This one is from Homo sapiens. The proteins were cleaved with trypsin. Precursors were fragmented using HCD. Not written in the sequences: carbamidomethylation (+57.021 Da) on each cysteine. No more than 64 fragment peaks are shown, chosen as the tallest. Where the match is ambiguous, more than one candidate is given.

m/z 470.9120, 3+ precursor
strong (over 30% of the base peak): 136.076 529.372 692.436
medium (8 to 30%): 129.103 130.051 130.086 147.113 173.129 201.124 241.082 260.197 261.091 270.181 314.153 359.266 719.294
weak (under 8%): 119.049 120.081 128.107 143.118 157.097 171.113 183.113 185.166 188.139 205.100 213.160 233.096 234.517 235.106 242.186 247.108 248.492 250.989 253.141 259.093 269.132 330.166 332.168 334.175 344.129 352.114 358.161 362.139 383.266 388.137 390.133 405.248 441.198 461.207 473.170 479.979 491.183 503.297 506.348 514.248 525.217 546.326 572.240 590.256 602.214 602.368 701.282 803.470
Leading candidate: VTMEEEYGLVLK
Reliability: very strong, 99%
Elemental formula: C63H103N13O21S
Explained intensity: 86%
Protein: Cerebellar degeneration-related protein 2 (CDR2, Q01850)
Position in protein: 217-228
Protein's organism: Homo sapiens
Residues whose order the peaks leave open: V1-T2, G8-L9
Peak labels:
129.10: y1-H2O
130.09: y1-NH3
136.08: immonium Y
143.12: int(GL-CO)
147.11: y1
171.11: int(GL)
173.13: a2
183.11: b2-H2O
185.17: int(LV-CO)
201.12: b2
205.10: int(TM-CO)
213.16: int(LV)
233.10: int(TM)
241.08: int(EE-H2O)
242.19: y2-H2O
259.09: int(EE)
260.20: y2
261.09: int(ME)
270.18: int(GLV)
314.15: b3-H2O
332.17: b3
334.18: int(YGL)
344.13: int(TME-H2O)
359.27: y3
362.14: int(TME)
383.27: int(GLVL)
388.14: int(EEE)
390.13: int(MEE)
461.21: b4
491.18: int(TMEE)
529.37: y5
572.24: b5-H2O
590.26: b5
692.44: y6
701.28: b6-H2O
719.29: b6
803.47: y7-H2O